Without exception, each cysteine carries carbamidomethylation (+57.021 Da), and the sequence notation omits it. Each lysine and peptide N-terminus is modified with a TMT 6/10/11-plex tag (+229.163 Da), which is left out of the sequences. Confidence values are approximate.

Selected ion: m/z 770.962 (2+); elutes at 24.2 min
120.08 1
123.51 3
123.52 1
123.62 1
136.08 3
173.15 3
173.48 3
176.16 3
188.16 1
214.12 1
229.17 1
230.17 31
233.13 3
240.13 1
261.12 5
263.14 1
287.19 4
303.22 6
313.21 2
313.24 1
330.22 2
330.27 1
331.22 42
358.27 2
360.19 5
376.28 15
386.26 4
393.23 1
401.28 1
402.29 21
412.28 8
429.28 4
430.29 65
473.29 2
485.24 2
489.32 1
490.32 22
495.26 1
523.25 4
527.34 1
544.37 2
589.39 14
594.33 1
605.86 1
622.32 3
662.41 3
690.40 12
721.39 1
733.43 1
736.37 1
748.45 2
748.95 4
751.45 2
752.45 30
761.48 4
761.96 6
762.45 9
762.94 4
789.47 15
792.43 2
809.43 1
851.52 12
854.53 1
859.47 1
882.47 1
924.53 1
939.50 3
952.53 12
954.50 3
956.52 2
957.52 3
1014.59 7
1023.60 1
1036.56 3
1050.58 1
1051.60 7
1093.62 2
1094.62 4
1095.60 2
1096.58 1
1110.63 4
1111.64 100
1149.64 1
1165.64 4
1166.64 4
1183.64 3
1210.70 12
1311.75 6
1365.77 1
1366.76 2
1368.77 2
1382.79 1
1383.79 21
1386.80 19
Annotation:
m/z 376.28: y1 +K
m/z 490.32: y2 +N
m/z 589.39: y3 +V
m/z 752.45: y4 +Y
m/z 851.52: y5 +V
m/z 1014.59: y6 +Y
m/z 1111.64: y7 +P
m/z 1210.70: y8 +V
m/z 605.86: y8++
m/z 331.22: b1 +T
m/z 430.29: b2 +V
m/z 527.34: b3 +P
m/z 690.40: b4 +Y
m/z 789.47: b5 +V
m/z 952.53: b6 +Y
m/z 1051.60: b7 +V
m/z 1165.64: b8 +N
m/z 358.27: y1-H2O
m/z 473.29: y2-NH3
m/z 412.28: b2-H2O
m/z 303.22: a1
m/z 402.29: a2
m/z 662.41: a4
m/z 761.48: a5
m/z 761.96: precursor-H2O++
m/z 762.45: precursor-NH3++
m/z 214.12: internal VN
m/z 233.13: internal PY-CO
m/z 261.12: internal PY
m/z 263.14: internal YV
m/z 360.19: internal VPY
m/z 523.25: internal PYVY
m/z 622.32: internal PYVYV
m/z 136.08: imm Y
m/z 230.17: tag ion
m/z 1166.64: b8 isotope
Peptide candidates: {"TVPYVYVNK": "very strong, 99%"}
Theoretical neutral mass: 1539.9067 Da
Matched intensity: 76%
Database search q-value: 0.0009
Organism: Chlamydomonas reinhardtii
Order not fixed by the main ion series: none

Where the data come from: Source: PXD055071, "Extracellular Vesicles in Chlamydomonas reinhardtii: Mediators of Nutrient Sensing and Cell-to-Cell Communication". The sample material stems from Chlamydomonas reinhardtii. Experimental condition: material: extracellular vesicles from culture medium. Proteins were subjected to digestion with trypsin. Fragmentation was carried out by HCD, with Orbitrap Fusion as the instrument.